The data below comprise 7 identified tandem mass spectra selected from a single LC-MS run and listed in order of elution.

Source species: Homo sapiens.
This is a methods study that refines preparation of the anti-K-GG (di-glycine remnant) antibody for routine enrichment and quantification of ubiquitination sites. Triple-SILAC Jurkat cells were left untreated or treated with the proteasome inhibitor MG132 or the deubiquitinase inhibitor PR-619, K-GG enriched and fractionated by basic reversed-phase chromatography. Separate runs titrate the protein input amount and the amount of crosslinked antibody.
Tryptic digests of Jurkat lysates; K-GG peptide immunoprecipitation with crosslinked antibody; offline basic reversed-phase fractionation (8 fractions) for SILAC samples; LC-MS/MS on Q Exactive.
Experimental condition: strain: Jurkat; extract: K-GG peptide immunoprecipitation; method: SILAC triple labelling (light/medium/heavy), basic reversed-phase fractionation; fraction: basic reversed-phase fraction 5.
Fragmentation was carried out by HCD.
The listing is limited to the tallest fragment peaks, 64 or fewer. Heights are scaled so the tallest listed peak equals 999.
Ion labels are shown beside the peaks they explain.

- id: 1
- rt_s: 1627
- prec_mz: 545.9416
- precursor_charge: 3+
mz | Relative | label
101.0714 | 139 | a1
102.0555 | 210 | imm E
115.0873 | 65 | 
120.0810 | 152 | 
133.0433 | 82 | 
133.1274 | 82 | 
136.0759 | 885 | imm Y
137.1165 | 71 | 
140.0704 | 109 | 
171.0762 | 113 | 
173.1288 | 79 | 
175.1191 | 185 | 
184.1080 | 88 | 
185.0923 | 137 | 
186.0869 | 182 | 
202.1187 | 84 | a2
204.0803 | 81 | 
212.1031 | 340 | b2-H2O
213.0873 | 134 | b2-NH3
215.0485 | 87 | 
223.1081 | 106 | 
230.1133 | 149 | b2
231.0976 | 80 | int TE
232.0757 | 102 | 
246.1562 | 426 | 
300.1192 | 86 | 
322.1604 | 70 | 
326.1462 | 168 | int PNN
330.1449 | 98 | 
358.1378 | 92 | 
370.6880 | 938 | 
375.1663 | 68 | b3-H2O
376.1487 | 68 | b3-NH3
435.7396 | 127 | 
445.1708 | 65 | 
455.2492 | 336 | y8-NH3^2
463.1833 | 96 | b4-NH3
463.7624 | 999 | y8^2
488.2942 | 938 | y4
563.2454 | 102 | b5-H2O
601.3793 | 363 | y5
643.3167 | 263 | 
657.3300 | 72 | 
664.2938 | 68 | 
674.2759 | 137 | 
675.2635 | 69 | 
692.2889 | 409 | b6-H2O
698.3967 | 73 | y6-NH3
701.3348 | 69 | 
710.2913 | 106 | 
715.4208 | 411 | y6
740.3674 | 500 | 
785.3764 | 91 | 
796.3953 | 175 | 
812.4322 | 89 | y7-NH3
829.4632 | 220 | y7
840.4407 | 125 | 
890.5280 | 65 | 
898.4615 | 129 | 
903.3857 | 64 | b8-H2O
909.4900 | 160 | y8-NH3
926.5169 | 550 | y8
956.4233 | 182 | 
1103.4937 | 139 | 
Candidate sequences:
1. QTYSTEPNNLKARN 90%
Mods: none
Bonds covered: 6 of 13
Neutral mass: 1634.803 Da
Stretches of unproven order: Q1-T2, Y3-E6, K11-N14

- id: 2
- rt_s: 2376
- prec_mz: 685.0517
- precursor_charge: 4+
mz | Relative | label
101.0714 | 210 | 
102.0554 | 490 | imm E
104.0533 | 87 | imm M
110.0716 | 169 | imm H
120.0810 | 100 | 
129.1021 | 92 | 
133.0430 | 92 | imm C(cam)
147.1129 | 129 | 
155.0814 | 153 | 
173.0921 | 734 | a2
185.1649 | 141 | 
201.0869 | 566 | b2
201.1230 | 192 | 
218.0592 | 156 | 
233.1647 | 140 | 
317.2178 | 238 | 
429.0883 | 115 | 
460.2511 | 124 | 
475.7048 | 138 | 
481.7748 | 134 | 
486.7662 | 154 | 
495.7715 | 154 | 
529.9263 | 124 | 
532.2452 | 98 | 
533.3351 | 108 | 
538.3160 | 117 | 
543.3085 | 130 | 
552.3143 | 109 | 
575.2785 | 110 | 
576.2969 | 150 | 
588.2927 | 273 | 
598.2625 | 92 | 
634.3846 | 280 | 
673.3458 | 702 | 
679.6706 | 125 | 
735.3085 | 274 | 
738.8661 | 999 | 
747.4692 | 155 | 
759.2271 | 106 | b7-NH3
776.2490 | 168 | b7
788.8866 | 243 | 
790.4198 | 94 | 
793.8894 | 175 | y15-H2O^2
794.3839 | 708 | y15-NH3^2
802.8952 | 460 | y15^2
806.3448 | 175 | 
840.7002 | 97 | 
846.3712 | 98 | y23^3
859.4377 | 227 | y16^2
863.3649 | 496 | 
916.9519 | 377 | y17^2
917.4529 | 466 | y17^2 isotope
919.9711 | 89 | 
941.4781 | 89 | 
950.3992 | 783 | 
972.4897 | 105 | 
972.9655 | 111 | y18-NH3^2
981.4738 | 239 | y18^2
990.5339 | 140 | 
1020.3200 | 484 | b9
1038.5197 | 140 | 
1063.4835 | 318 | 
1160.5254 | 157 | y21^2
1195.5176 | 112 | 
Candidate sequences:
1. AEGC[Carbamidomethyl]DNEEDLQ[Deamidated]MGIHKGYGSDGLKL 90%
Mods: carbamidomethylation on C4 and deamidation on Q11
Bonds covered: 6 of 24
Neutral mass: 2736.178 Da
Stretches of unproven order: A1-E2, G3-C4, D5-E7, Q11-L25

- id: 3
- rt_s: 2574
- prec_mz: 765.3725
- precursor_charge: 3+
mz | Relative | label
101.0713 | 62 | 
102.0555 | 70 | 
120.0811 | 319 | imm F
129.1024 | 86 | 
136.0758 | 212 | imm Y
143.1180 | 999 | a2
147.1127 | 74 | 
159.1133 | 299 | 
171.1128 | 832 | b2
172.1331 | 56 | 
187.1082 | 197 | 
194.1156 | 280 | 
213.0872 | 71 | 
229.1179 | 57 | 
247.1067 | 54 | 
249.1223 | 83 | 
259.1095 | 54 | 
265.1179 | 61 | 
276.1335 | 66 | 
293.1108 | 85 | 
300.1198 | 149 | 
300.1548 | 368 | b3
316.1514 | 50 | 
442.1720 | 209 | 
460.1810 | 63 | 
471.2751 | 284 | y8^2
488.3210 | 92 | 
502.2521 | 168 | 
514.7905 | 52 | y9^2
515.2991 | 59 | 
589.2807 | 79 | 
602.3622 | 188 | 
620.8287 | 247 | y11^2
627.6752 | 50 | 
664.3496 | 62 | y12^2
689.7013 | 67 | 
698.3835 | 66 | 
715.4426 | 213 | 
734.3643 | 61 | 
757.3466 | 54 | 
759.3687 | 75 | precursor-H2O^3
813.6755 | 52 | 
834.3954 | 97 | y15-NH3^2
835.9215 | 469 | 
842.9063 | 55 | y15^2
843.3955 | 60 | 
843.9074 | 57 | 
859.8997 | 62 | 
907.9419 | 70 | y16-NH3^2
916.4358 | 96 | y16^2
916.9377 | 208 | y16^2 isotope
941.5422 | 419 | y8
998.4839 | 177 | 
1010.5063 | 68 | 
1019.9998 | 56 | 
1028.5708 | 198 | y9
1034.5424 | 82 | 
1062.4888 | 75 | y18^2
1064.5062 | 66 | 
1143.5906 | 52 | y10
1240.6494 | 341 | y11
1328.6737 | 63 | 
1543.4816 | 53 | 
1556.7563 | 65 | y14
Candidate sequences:
1. AVEYFQDNSPDSPELN[Deamidated]KVKL 90%
Mods: deamidation on N16
Bonds covered: 10 of 19
Neutral mass: 2293.096 Da
Stretches of unproven order: A1-V2, D7-N8, P13-L20

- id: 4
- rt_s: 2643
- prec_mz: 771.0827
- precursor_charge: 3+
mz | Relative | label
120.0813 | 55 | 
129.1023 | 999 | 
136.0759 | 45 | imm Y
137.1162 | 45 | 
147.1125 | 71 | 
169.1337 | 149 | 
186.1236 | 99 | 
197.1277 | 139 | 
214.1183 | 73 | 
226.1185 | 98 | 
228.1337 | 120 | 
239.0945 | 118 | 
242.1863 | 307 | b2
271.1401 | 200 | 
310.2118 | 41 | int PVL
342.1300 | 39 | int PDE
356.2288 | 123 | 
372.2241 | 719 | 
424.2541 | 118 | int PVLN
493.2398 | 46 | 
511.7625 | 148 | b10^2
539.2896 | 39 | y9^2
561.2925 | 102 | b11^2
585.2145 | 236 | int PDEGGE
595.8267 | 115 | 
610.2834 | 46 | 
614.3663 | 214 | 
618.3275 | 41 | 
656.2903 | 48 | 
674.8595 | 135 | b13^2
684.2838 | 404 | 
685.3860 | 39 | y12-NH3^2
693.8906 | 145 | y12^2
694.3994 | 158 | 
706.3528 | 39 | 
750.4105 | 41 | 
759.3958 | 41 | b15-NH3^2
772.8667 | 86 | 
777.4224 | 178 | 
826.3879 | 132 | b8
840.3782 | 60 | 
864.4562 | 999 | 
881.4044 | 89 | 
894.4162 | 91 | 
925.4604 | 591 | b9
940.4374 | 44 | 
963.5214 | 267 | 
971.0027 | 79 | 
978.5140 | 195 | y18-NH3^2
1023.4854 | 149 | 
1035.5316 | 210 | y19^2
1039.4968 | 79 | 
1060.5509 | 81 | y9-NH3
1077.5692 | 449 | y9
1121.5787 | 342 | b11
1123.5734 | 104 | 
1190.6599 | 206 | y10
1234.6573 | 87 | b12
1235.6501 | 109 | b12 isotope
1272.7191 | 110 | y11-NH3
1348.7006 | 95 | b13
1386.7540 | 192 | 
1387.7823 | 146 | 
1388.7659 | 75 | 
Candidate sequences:
1. LKPDEGGEVPVLNVSYKPQ[Deamidated]KI 85%
Mods: deamidation on Q19
Bonds covered: 7 of 20
Neutral mass: 2310.226 Da
Stretches of unproven order: L1-K2, P3-E8, V14-I21

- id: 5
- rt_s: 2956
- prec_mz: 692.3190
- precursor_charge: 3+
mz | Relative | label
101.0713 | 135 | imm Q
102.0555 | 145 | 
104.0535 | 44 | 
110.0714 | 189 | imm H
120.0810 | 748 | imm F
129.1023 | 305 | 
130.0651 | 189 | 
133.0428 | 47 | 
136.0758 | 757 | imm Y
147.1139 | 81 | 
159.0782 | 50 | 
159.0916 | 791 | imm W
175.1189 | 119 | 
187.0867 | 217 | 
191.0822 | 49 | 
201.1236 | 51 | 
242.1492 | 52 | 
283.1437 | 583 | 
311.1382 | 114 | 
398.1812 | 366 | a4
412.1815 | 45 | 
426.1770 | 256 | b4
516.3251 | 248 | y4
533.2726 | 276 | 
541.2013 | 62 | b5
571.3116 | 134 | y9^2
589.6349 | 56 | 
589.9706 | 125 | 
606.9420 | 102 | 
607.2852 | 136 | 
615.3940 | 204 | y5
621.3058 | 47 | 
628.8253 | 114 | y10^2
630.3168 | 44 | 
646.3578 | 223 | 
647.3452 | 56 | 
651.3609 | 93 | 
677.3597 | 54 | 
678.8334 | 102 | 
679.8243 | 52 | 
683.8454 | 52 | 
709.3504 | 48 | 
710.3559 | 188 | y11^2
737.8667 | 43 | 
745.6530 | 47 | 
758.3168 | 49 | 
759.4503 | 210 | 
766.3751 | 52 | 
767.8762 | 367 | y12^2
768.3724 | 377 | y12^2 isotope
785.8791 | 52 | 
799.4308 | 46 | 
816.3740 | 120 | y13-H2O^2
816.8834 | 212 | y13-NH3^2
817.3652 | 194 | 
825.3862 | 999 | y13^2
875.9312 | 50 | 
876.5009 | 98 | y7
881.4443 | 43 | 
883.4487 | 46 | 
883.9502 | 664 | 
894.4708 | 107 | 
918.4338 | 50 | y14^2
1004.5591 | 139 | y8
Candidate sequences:
1. [Gln->pyro-Glu]-QGAWDDYDHQNFVKVRN 99%
Mods: cyclisation to pyroglutamate on the N-terminus
Bonds covered: 10 of 16
Neutral mass: 2073.935 Da
Stretches of unproven order: Q1-A3, N11-F12, K14-N17

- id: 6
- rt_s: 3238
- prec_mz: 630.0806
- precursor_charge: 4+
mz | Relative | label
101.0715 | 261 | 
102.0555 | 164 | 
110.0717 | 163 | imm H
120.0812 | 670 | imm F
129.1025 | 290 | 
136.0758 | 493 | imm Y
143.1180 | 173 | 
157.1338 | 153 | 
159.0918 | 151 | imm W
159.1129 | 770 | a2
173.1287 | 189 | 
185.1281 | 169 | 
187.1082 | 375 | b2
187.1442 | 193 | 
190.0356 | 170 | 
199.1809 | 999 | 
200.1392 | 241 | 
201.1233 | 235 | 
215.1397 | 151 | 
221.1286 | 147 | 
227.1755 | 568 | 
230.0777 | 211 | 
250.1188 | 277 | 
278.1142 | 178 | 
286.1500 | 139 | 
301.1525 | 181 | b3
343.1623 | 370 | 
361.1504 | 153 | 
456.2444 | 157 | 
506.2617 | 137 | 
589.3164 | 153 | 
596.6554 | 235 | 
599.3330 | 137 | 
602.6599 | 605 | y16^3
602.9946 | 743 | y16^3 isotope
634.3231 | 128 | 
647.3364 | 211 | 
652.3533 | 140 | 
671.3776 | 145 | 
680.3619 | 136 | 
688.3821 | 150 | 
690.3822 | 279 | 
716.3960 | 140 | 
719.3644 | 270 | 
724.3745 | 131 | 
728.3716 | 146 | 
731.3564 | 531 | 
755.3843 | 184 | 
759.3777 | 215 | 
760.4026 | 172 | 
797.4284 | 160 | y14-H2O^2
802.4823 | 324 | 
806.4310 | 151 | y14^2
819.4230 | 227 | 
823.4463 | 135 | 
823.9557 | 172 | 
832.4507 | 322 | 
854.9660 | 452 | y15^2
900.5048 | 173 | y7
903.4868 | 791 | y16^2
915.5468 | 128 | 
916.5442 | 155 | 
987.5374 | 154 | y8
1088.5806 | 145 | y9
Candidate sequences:
1. SVNYTFPPSVISHTSPTKVWRN 90%
Mods: none
Bonds covered: 8 of 21
Neutral mass: 2516.293 Da
Stretches of unproven order: S1-V2, Y4-F6, S9-H13, P16-N22

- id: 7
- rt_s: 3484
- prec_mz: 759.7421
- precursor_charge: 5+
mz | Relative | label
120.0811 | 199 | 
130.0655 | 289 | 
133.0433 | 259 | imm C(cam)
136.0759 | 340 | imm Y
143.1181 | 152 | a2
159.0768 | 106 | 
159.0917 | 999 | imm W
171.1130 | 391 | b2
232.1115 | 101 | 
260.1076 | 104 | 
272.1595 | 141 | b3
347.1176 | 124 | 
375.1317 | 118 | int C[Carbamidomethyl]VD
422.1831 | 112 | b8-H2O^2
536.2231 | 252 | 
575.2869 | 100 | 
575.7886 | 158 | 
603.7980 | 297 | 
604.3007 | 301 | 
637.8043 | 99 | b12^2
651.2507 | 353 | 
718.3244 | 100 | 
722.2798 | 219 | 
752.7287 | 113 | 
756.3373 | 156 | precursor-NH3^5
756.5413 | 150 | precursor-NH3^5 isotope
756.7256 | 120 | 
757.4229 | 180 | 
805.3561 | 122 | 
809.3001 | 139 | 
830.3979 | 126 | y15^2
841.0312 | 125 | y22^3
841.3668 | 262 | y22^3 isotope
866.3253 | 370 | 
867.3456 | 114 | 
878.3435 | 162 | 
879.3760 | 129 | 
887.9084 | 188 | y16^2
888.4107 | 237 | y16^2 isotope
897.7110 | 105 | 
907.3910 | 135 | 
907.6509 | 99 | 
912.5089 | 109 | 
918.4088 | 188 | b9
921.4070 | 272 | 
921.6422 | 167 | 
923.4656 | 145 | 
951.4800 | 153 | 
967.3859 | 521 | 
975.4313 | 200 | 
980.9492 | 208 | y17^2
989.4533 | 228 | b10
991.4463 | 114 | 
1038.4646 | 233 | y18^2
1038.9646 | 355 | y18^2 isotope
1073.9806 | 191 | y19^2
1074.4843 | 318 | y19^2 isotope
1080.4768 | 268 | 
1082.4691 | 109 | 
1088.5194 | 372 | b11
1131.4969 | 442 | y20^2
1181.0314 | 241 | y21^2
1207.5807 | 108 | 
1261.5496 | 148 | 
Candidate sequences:
1. LGTYMGHTGAVWC[Carbamidomethyl]VDADWDTKHVLTGSADN[Deamidated]SC[Carbamidomethyl]RL 90%
Mods: carbamidomethylation on C13, deamidation on N30 and carbamidomethylation on C32
Bonds covered: 13 of 33
Neutral mass: 3793.674 Da
Stretches of unproven order: L1-G2, Y4-G9, T20-L34